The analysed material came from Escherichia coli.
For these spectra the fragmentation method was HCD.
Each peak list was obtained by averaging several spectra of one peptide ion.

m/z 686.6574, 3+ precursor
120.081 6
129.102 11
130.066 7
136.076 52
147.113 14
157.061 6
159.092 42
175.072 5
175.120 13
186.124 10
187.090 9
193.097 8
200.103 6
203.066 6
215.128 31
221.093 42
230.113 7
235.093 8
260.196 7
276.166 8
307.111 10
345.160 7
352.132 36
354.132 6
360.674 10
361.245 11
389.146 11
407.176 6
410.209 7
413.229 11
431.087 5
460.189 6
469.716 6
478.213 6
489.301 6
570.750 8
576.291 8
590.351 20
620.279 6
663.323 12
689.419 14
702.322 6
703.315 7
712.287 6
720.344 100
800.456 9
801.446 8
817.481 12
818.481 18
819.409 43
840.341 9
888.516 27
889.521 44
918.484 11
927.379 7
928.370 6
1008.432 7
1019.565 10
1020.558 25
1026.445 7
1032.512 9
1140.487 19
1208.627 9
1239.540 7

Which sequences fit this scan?
SDWWHQSVNVVGSYHTR
Reliability: firm

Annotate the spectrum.
y1 at 175.120, y2 at 276.166, y3 at 413.229, y4 at 576.291, y5 at 663.323, y6 at 720.344, y6^2+ at 360.674, y7 at 819.409, y7^2+ at 410.209, y8 at 918.484, y9 at 1032.512, b2 at 203.066, b3 at 389.146, b5 at 712.287, b6 at 840.341, b7 at 927.379, b8 at 1026.445, b9 at 1140.487, b9^2+ at 570.750, b10 at 1239.540, b10^2+ at 620.279, y6-H2O at 702.322, y6-NH3 at 703.315, b8-H2O at 1008.432, a2 at 175.072, imm Y at 136.076, imm W at 159.092, b7 M+1 at 928.370